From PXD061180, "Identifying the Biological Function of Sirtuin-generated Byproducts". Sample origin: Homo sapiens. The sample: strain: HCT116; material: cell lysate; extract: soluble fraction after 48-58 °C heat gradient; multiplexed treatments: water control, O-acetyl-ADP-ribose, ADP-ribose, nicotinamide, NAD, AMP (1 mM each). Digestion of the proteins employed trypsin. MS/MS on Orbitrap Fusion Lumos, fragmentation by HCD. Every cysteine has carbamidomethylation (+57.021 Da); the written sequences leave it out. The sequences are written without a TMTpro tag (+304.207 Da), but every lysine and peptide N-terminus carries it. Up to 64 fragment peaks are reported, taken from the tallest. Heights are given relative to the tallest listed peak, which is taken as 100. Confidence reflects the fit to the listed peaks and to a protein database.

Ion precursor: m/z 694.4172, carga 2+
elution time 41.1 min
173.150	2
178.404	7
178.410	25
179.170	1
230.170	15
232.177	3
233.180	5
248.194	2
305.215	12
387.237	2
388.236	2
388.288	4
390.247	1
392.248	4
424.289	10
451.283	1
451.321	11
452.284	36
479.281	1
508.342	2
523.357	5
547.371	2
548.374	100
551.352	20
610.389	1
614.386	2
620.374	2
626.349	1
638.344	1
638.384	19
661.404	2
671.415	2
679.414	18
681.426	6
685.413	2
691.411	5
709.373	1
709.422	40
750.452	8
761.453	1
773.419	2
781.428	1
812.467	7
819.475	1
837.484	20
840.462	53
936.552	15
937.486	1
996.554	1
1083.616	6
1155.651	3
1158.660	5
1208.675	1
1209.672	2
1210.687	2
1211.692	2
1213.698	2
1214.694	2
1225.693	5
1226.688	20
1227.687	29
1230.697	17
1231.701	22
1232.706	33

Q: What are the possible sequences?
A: FVSAMPK
Confidence in the match: confident

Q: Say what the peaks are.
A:
305.22,cleaved tag
424.29,a1
451.32,y1
452.28,b1
523.36,a2
548.37,y2
551.35,b2
610.39,a3
620.37,b3-H2O
638.38,b3
661.40,y3-H2O
679.41,y3
681.43,a4
685.41,precursor-H2O++
691.41,b4-H2O
709.42,b4
750.45,y4
812.47,a5
819.48,y5-H2O
837.48,y5
840.46,b5
936.55,y6

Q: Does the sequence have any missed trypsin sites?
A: None were missed.

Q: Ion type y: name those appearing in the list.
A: y1, y2, y3, y4, y5 and y6.